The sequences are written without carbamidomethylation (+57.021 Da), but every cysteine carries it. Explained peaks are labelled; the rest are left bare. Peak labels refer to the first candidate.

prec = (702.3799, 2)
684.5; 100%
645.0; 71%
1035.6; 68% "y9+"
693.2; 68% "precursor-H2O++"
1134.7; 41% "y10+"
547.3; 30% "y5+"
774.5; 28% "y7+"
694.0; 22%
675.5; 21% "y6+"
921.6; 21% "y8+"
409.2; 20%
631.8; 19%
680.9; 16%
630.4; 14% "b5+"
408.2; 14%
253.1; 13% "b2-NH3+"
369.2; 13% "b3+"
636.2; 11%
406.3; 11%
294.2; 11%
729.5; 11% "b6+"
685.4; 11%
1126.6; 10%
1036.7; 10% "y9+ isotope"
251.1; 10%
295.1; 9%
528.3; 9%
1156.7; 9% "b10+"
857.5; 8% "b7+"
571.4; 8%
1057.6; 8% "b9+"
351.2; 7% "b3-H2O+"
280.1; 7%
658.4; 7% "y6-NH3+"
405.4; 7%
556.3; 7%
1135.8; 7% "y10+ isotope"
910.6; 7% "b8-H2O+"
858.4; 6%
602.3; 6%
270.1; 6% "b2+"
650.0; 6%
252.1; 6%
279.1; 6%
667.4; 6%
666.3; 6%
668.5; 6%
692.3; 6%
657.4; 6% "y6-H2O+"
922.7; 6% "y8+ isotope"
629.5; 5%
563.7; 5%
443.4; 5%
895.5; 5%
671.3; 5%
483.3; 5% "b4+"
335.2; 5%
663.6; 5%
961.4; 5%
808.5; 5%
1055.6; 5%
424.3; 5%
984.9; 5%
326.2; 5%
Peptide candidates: {"[+26.0157]-DKVNFVQAEVTK": "85%", "none of these": "15%"}
PTMs: an acetaldehyde adduct on the N-terminus; Calculated mass: 1402.7456 Da; Matched intensity: 46%; From protein: Type II NADH:quinone oxidoreductase (SAV0941, Q99VE0); Organism: Staphylococcus aureus; Observed mass: 1402.745 Da; Stretches of unproven order: D1-K2, A8-E9, T11-K12

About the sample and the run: Organism(s): Staphylococcus aureus subsp. aureus str. Newman. The peptides come from proteins digested with trypsin. The experiment used CID for fragmentation. Fragment masses are of low resolution, good to about 0.5 m/z.